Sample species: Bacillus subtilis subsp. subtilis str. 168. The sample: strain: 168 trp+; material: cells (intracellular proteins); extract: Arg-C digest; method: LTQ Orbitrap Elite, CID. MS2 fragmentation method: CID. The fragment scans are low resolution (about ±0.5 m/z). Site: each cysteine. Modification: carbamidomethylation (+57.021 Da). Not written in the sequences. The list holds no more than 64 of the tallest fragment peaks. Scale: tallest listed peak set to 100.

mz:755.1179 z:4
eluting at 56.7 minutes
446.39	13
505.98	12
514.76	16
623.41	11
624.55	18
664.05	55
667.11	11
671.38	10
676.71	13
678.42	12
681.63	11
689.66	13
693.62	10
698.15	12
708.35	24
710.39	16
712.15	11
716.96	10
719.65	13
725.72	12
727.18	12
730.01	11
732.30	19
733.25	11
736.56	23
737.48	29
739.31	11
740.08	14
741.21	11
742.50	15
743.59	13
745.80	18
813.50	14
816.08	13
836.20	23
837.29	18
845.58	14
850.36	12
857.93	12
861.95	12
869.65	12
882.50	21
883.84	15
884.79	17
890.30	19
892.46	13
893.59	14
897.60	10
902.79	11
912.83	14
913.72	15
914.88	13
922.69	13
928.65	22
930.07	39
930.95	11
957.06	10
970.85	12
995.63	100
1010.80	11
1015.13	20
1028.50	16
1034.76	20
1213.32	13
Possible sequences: {"SM[+15.9949]LSHIQNTPESDELLKQIEDFVATR": "98%"}
Chemical formula: C129H209N35O46S
Calculated mass: 3016.4812 Da
Error: -12.8 ppm
Intensity explained: 28%
Cleavages seen: 8 of 25
Taxon: Bacillus subtilis
Precursor neutral mass: 3016.442 Da
Order not fixed by the main ion series: S1-Q7, N8-T9, P10-E11, D13-Q18, I19-E20, V23-R26
Fragment matches:
446.39,y4
708.35,y6
882.50,y15^2
995.63,y17^2
664.05,y17^3
813.50,b7
1028.50,b9
514.76,b9^2
671.38,b12^2
1034.76,b18^2
1213.32,b21^2